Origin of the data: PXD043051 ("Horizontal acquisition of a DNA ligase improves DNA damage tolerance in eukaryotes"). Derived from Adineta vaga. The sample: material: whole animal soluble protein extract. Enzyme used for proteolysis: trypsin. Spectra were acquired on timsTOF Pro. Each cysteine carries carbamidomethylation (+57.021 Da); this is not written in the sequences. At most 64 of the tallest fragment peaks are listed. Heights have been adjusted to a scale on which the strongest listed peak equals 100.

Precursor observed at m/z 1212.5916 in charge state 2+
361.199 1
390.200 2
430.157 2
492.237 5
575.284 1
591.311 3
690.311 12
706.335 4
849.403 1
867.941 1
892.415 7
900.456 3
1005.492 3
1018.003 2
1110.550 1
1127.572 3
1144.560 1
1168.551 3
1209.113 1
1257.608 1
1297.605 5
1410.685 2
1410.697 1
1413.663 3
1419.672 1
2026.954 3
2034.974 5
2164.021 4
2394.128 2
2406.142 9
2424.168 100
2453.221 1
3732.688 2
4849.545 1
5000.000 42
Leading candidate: FLEGQDPLNIEYLWDVMWR [confident]
PTMs: none
Formula: C114H162N26O31S
Mass error: +2.7 ppm
Cleavages seen: 14 of 18
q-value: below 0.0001
Observed mass: 2423.169 Da
Order not fixed by the main ion series: F1-L2, G4-Q5, P7-L8, W18-R19
Peaks accounted for:
361.199 1 y2
390.200 2 b3
430.157 2 int EGQD
492.237 5 y3
575.284 1 b5
591.311 3 y4
690.311 12 b6
706.335 4 y5
849.403 1 ?
867.941 1 y13++
892.415 7 y6
900.456 3 b8
1005.492 3 y7
1018.003 2 y16++
1110.550 1 b10-NH3
1127.572 3 b10
1144.560 1 ?
1168.551 3 y8
1209.113 1 ?
1257.608 1 ?
1297.605 5 y9
1410.685 2 y10
1410.697 1 ?
1413.663 3 ?
1419.672 1 b12
2026.954 3 ?
2034.974 5 y16
2164.021 4 y17
2394.128 2 ?
2406.142 9 ?
2424.168 100 parent
2453.221 1 ?
3732.688 2 ?
4849.545 1 ?
5000.000 42 ?